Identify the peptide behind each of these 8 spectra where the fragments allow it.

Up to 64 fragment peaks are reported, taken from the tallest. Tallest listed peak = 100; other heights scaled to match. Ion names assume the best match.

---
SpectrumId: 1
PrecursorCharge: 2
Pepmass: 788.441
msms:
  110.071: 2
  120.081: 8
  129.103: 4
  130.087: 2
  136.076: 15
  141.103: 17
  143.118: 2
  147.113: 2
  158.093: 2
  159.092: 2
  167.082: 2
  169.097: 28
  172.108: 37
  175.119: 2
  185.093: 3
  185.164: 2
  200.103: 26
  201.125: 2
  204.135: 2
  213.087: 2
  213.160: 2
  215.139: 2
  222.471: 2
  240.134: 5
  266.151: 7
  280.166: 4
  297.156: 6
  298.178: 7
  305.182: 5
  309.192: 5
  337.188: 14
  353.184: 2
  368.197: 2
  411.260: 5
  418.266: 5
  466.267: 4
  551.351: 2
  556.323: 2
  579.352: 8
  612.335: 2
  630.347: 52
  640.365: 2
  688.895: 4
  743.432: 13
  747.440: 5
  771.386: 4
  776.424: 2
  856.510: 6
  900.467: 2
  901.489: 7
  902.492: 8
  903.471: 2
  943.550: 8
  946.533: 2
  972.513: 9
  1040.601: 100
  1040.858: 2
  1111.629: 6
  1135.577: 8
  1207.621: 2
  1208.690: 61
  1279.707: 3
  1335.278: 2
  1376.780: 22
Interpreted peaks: 129.10 is y1-H2O, 130.09 is y1-NH3, 141.10 is AP-CO internal, 147.11 is y1, 167.08 is PS-H2O internal, 169.10 is AP internal, 172.11 is a2, 185.09 is PS internal, 200.10 is b2, 201.13 is SL internal, 204.14 is y2, 213.09 is PD internal, 215.14 is LT internal, 240.13 is APA internal, 266.15 is PAP internal, 280.17 is PSL-H2O internal, 297.16 is b3, 298.18 is PSL internal, 305.18 is y3, 337.19 is APAP internal, 353.18 is PAPS internal, 368.20 is b4, 411.26 is PSLL internal, 418.27 is y4, 466.27 is PAPSL internal, 556.32 is y11++, 579.35 is PAPSLL internal, 612.34 is y6-H2O, 630.35 is y6, 640.37 is y13++, 688.90 is y14++, 743.43 is y7, 856.51 is y8, 943.55 is y9, 946.53 is b10, 1040.60 is y10, 1111.63 is y11, 1208.69 is y12, 1376.78 is y14
Match: [Carbamidomethyl]-AAPAPAPSLLPDLTGK
Conf.: more likely than not, 70%
Next best: another sequence or form (less likely, 30%)
Measured neutral mass: 1574.867 Da

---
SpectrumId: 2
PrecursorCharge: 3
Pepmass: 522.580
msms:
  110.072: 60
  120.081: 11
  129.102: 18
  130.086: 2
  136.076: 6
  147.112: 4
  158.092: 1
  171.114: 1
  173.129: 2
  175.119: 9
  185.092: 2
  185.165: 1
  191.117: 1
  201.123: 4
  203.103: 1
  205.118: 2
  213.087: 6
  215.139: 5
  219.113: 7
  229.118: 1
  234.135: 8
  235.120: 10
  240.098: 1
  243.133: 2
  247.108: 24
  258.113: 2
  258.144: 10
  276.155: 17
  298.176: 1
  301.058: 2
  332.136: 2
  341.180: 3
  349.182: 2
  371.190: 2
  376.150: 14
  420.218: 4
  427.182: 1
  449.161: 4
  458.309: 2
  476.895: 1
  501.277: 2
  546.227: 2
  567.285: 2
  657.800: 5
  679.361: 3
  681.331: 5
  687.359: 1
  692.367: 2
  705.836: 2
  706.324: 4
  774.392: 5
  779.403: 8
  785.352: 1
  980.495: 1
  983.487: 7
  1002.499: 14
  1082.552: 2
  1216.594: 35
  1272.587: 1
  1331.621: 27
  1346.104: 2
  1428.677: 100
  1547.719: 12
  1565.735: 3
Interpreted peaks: 110.07 is Imm-H, 120.08 is Imm-F, 158.09 is y1-NH3, 173.13 is TV-CO internal, 175.12 is y1, 185.09 is PD-CO internal, 191.12 is FA-CO internal, 201.12 is TV internal, 213.09 is PD internal, 219.11 is FA internal, 235.12 is b2, 332.14 is b3-H2O, 349.18 is y3, 420.22 is y4, 449.16 is PDVD[Cation:Na] internal, 476.90 is y13+++, 567.29 is y5, 657.80 is y12-NH3++, 681.33 is y6, 705.84 is y13-H2O++, 706.32 is y13-NH3++, 1216.59 is y11, 1331.62 is y12, 1428.68 is y13, 1565.74 is p
Match: HPDVDTVVNFASSR with a sodium ion in place of a proton (+21.982 Da) (unlocalised)
Conf.: highly likely, 90%
Protein match: ATP citrate synthase (BJF96_g365, A0A2J8D2Y1); Measured neutral mass: 1564.718 Da

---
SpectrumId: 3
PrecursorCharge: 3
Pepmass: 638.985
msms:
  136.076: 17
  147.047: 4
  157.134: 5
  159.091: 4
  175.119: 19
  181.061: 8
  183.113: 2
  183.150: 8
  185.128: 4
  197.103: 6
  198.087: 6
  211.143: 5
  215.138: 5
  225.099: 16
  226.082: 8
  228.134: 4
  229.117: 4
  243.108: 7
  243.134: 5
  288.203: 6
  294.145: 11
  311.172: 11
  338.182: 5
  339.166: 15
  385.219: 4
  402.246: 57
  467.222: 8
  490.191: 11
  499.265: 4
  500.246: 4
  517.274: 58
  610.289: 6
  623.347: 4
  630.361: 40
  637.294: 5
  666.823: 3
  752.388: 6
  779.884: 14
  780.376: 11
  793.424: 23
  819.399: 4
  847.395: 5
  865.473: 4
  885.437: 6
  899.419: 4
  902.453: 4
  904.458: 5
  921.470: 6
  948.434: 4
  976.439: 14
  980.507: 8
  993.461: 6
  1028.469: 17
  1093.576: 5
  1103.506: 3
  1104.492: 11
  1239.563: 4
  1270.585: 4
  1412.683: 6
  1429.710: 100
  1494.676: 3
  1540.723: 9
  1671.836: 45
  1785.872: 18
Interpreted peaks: 136.08 is Imm-Y, 175.12 is y1, 288.20 is y2, 294.15 is a3, 385.22 is y3-NH3, 402.25 is y3, 499.27 is y4-H2O, 500.25 is y4-NH3, 517.27 is y4, 630.36 is y5, 1093.58 is y9, 1494.68 is b15-NH3
Match: AYSVSSAGPYAQTIDNLR selected as M+2
Conf.: highly likely, 90%
Bonds covered: 6 of 17; Protein match: Succinate--CoA ligase [ADP-forming] subunit alpha, mitochondrial (BJF96_g9706, A0A2J8DGA1); Measured neutral mass: 1913.933 Da (M+2 peak)

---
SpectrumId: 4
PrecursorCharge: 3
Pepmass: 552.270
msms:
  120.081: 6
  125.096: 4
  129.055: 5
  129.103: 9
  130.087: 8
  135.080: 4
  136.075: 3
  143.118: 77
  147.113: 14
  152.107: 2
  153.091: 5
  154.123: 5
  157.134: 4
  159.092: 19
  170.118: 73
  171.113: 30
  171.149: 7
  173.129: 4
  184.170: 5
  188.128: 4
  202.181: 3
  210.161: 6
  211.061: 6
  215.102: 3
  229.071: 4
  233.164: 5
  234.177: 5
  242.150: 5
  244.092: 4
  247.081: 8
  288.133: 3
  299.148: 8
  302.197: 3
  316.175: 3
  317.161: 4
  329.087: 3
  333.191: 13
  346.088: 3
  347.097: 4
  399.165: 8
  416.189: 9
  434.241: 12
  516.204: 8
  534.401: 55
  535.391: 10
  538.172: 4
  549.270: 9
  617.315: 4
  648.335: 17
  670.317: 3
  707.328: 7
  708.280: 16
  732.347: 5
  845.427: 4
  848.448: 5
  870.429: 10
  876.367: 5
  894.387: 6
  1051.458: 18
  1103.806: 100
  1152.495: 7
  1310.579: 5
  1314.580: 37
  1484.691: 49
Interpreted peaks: 129.10 is y1-H2O, 130.09 is y1-NH3, 143.12 is a2, 147.11 is y1, 159.09 is Imm-W, 171.11 is b2, 215.10 is VD internal, 242.15 is b3, 288.13 is TW internal, 333.19 is y2, 434.24 is y3, 549.27 is y4, 648.34 is y5, 707.33 is y12++, 708.28 is b7, 848.45 is y7, 876.37 is b9-H2O, 894.39 is b9, 1314.58 is y11, 1484.69 is y13
Match: AVAVDDDVSIVDTWK and a sodium ion in place of a proton (+21.982 Da), position not fixed by the fragments
Conf.: highly likely, 90%
Measured neutral mass: 1653.788 Da

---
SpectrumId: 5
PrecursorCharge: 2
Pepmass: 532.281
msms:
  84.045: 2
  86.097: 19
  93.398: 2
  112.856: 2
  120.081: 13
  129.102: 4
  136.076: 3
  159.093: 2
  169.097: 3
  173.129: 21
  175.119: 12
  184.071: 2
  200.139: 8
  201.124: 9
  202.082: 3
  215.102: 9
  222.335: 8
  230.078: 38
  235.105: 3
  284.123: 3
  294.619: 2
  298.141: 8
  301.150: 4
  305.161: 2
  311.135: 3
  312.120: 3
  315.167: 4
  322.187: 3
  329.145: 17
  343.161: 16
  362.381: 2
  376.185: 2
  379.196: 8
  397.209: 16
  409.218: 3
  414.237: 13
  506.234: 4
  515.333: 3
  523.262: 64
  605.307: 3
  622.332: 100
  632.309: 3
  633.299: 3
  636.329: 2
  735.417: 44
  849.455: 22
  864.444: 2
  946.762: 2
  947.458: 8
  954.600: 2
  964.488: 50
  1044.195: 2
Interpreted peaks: 86.10 is Imm-L/I, 120.08 is Imm-F, 175.12 is y1, 184.07 is NS-H2O internal, 202.08 is NS internal, 215.10 is b2, 230.08 is N[Deamidated]N internal, 301.15 is a3, 305.16 is y2-NH3, 311.14 is b3-H2O, 312.12 is b3-NH3, 322.19 is y2, 329.15 is b3, 343.16 is N[Deamidated]NI internal, 409.22 is y3, 414.24 is IVNS internal, 506.23 is y4-NH3, 523.26 is y4, 605.31 is y5-NH3, 622.33 is y5, 735.42 is y6, 849.46 is y7, 947.46 is y8-NH3, 964.49 is y8
Match: VN[Deamidated]NIVNSFR
Conf.: almost certain, 99%
Bonds covered: 8 of 8; Protein match: Translationally-controlled tumor protein homolog (BJF96_g3168, A0A2J8C9B1); Measured neutral mass: 1062.547 Da

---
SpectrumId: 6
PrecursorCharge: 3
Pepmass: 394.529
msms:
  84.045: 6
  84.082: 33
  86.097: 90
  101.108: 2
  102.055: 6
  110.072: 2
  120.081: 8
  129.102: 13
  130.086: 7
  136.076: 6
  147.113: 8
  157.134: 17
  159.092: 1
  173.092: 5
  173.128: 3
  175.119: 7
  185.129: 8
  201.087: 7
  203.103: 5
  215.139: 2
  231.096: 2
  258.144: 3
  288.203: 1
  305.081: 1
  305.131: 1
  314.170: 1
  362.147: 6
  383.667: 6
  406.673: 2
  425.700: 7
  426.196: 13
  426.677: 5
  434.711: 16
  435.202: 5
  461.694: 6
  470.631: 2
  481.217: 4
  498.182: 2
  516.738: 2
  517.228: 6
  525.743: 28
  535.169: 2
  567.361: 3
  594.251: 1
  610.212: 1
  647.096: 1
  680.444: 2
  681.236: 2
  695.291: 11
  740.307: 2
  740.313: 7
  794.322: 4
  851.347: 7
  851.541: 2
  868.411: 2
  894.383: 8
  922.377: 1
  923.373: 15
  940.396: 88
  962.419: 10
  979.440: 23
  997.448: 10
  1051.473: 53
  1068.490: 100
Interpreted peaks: 84.05 is Imm-E-H2O, 84.08 is Imm-K-NH3, 86.10 is Imm-L/I, 101.11 is Imm-K, 102.06 is Imm-E, 129.10 is y1-H2O, 130.09 is y1-NH3, 147.11 is y1, 157.13 is a2, 173.09 is AE-CO internal, 185.13 is b2, 201.09 is AE internal, 258.14 is y2-NH3, 314.17 is b3, 425.70 is y7-H2O++, 426.20 is y7-NH3++, 434.71 is y7++, 525.74 is y9-H2O++, 594.25 is b5, 794.32 is b7, 868.41 is y7, 979.44 is y8-H2O, 997.45 is y8, 1051.47 is y9-NH3, 1068.49 is y9
Match: LAELEEALQK, carrying a calcium ion in place of two protons (+37.947 Da) at an undetermined site
Conf.: highly likely, 90%
Protein match: Keratin, type II cytoskeletal 5 (KRT5, P13647); Measured neutral mass: 1180.565 Da

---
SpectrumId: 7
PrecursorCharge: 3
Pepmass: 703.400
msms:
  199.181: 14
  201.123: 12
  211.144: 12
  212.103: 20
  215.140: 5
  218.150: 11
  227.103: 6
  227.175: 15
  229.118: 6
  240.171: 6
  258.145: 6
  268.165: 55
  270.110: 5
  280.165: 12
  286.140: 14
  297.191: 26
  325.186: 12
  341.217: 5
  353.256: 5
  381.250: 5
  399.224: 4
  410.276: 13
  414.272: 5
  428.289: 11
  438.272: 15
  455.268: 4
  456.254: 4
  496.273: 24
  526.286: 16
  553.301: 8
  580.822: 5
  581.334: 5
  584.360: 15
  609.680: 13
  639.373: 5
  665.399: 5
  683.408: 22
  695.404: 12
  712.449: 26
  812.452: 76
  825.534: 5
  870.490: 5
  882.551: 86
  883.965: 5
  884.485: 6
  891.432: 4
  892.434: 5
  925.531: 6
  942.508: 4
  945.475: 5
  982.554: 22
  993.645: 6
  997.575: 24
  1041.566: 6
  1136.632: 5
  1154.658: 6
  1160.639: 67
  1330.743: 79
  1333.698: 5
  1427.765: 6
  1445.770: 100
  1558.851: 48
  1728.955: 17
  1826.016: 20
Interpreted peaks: 199.18 is a2, 227.18 is b2, 341.22 is b3, 410.28 is a4, 438.27 is b4, 456.25 is y4, 584.36 is y5, 883.97 is y16++, 1041.57 is y10, 1136.63 is y11-H2O, 1154.66 is y11, 1427.77 is y13
Match: ILNPEIC[Carbamidomethyl]ILLDAGTKPSPR selected as M+1
Conf.: more likely than not, 65%
Next best: another sequence or form (less likely, 35%)
Measured neutral mass: 2107.178 Da (M+1 peak)

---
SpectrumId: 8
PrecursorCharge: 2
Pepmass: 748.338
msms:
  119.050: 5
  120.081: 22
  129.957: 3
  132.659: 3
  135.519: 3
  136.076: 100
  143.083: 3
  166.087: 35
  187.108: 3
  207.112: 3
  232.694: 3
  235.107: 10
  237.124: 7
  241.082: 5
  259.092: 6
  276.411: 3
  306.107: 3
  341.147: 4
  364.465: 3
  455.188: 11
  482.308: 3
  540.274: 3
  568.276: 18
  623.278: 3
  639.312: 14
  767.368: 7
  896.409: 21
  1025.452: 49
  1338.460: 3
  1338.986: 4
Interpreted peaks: 120.08 is Imm-F, 136.08 is Imm-Y, 143.08 is AA internal, 166.09 is y1, 207.11 is YA-CO internal, 235.11 is YA internal, 237.12 is y2, 241.08 is EE-H2O internal, 259.09 is EE internal, 341.15 is PQD internal, 455.19 is b4, 540.27 is a5, 568.28 is b5, 639.31 is b6, 767.37 is b7, 896.41 is b8, 1025.45 is b9
Match: NPQDIAQEEYAAF
Conf.: almost certain, 99%
Bonds covered: 8 of 12; Protein match: Histidine kinase/HSP90-like ATPase domain-containing protein (BJF96_g10073, A0AA44W839); Measured neutral mass: 1494.661 Da; Specificity: one end was not made by the enzyme

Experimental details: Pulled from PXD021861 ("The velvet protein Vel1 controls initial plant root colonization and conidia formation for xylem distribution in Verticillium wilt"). Origin (species): Verticillium dahliae JR2. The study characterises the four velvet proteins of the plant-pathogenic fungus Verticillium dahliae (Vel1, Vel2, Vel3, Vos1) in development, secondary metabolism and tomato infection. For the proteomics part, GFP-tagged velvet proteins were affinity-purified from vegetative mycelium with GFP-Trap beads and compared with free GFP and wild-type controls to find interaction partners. The digesting enzyme was trypsin. Measured on Q Exactive HF. Multiply charged fragments may be listed at their singly charged m/z, since the data were charge-deconvoluted.